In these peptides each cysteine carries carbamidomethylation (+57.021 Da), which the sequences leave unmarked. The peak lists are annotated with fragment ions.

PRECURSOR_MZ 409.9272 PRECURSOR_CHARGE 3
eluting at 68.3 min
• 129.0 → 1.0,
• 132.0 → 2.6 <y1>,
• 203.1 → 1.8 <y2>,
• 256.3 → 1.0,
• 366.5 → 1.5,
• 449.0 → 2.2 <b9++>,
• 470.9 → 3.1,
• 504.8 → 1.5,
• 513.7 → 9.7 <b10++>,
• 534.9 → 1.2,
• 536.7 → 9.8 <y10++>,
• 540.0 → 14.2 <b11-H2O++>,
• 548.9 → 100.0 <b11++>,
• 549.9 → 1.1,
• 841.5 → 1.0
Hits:
- GVVKGKTLLEAI, probability 0.90
Mods: none | Chemical formula: C56H102N14O16 | Precursor error: -0.0 ppm | Cleavages seen: 4 of 11 | Cleavage: one end was not made by the enzyme | Stretches of unproven order: G1-V2, V3-L9

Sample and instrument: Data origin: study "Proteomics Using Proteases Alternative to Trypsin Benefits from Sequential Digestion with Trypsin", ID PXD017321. The analysed material came from Schizosaccharomyces pombe OY26. Sample details: strain: oy26; material: whole cell lysate; extract: in-gel digest with AspN. Digestion of the proteins employed Asp-N. The instrument in this experiment was LTQ Orbitrap Elite; ions were fragmented by CID. Fragment masses are of low resolution, good to about 0.5 m/z.